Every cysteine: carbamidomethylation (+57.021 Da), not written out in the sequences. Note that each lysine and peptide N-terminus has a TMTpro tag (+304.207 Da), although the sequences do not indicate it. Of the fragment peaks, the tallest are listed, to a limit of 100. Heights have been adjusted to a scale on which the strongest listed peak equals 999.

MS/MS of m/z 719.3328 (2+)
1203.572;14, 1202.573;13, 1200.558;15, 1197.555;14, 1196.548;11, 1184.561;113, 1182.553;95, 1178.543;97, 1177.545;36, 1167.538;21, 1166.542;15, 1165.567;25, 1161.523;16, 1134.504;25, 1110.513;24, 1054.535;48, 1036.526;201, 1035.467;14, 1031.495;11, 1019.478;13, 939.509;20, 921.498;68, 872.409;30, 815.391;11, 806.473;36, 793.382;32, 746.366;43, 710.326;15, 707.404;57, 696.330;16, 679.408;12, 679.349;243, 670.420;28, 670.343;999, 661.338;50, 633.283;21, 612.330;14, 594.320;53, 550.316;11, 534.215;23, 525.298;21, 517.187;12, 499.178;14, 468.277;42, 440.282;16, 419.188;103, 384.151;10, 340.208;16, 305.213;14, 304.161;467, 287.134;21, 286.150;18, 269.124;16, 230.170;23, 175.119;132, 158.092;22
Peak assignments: {"p-H3PO4^2": 670.343, "y2": 304.161, "b7-H3PO4": 1036.526, "y1": 175.119, "y3": 419.188, "b6-H3PO4": 921.498, "b4-H3PO4": 707.404, "b3-H3PO4": 594.320, "y6": 746.366, "b1": 468.277, "b5-H3PO4": 806.473, "y8-H3PO4": 872.409, "b7": 1134.504, "b8-H3PO4": 1165.567, "y4": 534.215, "y1-NH3": 158.092, "y2-NH3": 287.134, "b2": 525.298, "y5": 633.283, "y2-H2O": 286.150, "a1": 440.282, "p-H2O^2": 710.326, "intact tag": 305.213, "b6": 1019.478, "y4-NH3": 517.187, "y7-H3PO4": 815.391}
Peptide: YGS[+79.9663]IVDDER
How sure: high
Mods: phosphorylation on S3 | Molecular formula: C52[13C]7H94N13[15N]2O24P | Explained intensity: 70% | Bond coverage: 8 of 8 | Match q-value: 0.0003 | Protein's organism: Homo sapiens | Observed mass: 1436.651 Da | Stretches of unproven order: none

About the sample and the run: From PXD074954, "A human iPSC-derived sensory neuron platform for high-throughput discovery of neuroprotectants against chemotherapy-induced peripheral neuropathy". Taxon: Homo sapiens. The protein sample was treated with trypsin for digestion. Data were collected with HCD fragmentation on Orbitrap Ascend.